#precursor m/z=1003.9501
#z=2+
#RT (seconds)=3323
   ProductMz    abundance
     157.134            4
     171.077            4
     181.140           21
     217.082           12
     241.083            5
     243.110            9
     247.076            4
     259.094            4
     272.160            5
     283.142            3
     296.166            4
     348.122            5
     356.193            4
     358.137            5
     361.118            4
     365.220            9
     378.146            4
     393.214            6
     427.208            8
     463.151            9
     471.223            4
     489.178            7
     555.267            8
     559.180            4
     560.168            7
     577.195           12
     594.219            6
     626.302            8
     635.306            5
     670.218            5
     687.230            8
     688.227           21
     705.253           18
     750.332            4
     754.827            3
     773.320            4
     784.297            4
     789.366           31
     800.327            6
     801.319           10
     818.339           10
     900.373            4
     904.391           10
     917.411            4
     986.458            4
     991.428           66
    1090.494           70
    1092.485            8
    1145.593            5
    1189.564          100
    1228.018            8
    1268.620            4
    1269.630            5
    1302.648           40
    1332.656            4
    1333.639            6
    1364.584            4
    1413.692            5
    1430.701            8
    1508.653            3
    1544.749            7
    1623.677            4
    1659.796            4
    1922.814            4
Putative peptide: TDMDNQIVVSDYAQMDR(+6) 0.99
Modifications: a heavy SILAC label on R17
Explained intensity: 80%
Bond coverage: 15 of 16
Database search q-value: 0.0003
Taxon: Homo sapiens
Neutral mass: 2005.886 Da
Stretches of unproven order: T1-D2
What each peak is:
y1 +R(+6) 181.140
y2 +D 296.166
y3 +M 427.208
y4 +Q 555.267
y5 +A 626.302
y6 +Y 789.366
y7 +D 904.391
y8 +S 991.428
y9 +V 1090.494
y10 +V 1189.564
y11 +I 1302.648
y12 +Q 1430.701
y13 +N 1544.749
y14 +D 1659.796
b2 +TD 217.082
b3 +M 348.122
b4 +D 463.151
b5 +N 577.195
b6 +Q 705.253
b7 +I 818.339
b8 +V 917.411
y12-NH3 1413.692
b5-H2O 559.180
b5-NH3 560.168
b6-NH3 688.227
b7-H2O 800.327
b7-NH3 801.319
b8-NH3 900.373
b12-NH3 1364.584
int(NQ) 243.110
int(DM) 247.076
int(NQI) 356.193
int(DNQ) 358.137
int(MDN) 361.118
int(DNQI) 471.223
int(MDNQ) 489.178

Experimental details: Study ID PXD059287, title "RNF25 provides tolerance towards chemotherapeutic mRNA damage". The sample comes from Homo sapiens. Experimental condition: strain: HAP1; material: cells; dose: 5 µM; time: 4 hours; extract: diGly (ubiquitin remnant) peptide enrichment. Cleavage enzyme: trypsin. Mass spectrometer: Q Exactive Plus. Fragmentation method: HCD.